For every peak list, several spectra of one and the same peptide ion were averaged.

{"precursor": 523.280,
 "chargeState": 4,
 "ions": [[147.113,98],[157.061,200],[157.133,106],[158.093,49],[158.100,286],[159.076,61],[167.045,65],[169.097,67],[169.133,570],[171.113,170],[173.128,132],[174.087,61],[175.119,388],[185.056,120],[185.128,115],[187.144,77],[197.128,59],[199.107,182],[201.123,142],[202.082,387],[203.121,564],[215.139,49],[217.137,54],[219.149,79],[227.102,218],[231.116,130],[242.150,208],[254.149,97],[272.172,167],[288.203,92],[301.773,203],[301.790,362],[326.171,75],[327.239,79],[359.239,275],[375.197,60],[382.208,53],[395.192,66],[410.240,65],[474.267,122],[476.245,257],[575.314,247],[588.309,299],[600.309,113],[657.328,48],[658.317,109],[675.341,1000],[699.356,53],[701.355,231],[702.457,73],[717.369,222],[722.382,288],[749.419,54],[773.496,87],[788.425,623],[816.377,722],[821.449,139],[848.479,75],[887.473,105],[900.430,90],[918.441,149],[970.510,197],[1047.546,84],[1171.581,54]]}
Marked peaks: y1 = 175.119 | y2 = 288.203 | y3 = 359.239 | y4 = 474.267 | y5 = 588.309 | y6 = 675.341 | y7 = 788.425 | b2 = 202.082 | b10 = 918.441 | y1-NH3 = 158.093 | y6-H2O = 657.328 | y6-NH3 = 658.317 | b2-NH3 = 185.056 | b10-H2O = 900.430 | b13-H2O = 1171.581 | a2 = 174.087
Candidate: SNPPAHGASVVATILSNDALR
Conf.: fairly confident
Bonds covered: 9 of 20
Species: Escherichia coli

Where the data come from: Sample from Escherichia coli. The peptide ions were fragmented by HCD.